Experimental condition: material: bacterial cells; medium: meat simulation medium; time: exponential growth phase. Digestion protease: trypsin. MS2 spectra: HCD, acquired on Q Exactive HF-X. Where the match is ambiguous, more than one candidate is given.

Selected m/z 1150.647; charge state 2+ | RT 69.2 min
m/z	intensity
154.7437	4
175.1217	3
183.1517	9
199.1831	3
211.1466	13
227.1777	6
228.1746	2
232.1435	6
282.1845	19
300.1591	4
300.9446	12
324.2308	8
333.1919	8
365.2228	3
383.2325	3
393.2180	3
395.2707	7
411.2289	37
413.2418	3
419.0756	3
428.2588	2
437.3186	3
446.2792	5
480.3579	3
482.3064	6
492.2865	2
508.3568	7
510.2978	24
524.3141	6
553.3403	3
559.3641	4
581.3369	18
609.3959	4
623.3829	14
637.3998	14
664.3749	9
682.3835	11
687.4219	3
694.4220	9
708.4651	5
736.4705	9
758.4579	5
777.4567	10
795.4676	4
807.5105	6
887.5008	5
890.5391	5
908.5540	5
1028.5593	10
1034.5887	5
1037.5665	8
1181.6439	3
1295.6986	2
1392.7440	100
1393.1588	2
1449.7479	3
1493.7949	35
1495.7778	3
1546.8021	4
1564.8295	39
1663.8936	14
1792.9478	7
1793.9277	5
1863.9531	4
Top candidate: LLPLAEVATPNFFEAQLLTGR - 99%
Modified residues: none; Monoisotopic mass: 2299.2576 Da; Cleavages seen: 19 of 20; Neutral mass: 2299.279 Da
Fragment ions: 1392.7440 -> y12, 1564.8295 -> y14, 411.2289 -> int(PLAE), 1493.7949 -> y13, 510.2978 -> int(PLAEV), 282.1845 -> int(PLA), 581.3369 -> int(PLAEVA), 637.3998 -> b6, 1663.8936 -> y15, 211.1466 -> int(LP), 1028.5593 -> y19-H2O(2+), 183.1517 -> int(LP-CO), 736.4705 -> b7, 333.1919 -> y3, 324.2308 -> b3, 1037.5665 -> y19(2+), 395.2707 -> int(LPLA), 508.3568 -> b5, 1792.9478 -> y16, 227.1777 -> b2, 232.1435 -> y2, 807.5105 -> b8, 1034.5887 -> y9, 887.5008 -> y8, 908.5540 -> b9, 758.4579 -> y7, 890.5391 -> b9-H2O, 446.2792 -> y4, 1546.8021 -> y14-H2O, 300.1591 -> int(AEV), 559.3641 -> y5, 199.1831 -> a2, 687.4219 -> y6, 1181.6439 -> y10, 413.2418 -> int(LAEV), 437.3186 -> b4, 480.3579 -> a5, 175.1217 -> y1, 1295.6986 -> y11